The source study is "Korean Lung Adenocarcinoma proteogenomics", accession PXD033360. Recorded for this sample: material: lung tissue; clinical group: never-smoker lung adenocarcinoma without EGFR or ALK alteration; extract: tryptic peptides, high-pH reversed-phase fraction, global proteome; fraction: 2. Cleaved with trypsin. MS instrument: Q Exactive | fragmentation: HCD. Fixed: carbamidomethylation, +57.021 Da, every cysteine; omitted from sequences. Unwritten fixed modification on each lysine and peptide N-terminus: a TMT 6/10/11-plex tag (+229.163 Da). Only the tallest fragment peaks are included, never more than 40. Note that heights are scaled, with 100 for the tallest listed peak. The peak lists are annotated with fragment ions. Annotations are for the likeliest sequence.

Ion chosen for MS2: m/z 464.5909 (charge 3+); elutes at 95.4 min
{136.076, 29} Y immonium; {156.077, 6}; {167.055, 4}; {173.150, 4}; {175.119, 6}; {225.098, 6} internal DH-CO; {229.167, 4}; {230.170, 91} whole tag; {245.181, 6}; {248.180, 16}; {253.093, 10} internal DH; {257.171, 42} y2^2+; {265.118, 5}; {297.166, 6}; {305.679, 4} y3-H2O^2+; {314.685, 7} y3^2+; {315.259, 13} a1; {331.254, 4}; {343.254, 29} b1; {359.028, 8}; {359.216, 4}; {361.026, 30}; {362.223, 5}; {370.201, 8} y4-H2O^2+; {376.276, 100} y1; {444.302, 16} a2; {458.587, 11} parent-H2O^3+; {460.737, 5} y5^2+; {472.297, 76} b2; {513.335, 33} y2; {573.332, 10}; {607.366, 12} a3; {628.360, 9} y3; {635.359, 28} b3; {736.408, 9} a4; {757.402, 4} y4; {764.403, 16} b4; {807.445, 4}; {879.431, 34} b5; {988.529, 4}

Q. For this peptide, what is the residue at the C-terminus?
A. K, that is, lysine.

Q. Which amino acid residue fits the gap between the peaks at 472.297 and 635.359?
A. For a gap of 163.062, the match is tyrosine (Y), with residue mass 163.063.

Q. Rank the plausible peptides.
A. LEYEDHK (confident)

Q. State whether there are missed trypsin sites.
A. None.

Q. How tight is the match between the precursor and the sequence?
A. The error is +0.8 ppm, given a calculated m/z of 464.5906.